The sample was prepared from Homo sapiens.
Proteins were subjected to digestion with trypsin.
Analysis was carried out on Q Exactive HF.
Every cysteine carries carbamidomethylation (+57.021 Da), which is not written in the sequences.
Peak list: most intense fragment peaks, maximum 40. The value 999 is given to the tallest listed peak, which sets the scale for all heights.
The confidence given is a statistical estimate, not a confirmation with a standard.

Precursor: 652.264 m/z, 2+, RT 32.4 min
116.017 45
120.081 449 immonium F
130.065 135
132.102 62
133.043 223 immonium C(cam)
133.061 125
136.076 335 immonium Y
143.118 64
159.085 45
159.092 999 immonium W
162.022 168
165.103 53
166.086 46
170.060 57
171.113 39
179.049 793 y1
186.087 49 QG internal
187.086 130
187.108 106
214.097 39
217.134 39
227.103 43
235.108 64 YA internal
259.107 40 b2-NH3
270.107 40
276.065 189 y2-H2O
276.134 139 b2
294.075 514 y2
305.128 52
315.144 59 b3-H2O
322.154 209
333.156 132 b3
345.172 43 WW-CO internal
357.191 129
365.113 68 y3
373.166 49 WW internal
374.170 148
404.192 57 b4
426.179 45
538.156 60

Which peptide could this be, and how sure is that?
* FQGAWWYADC (0.99)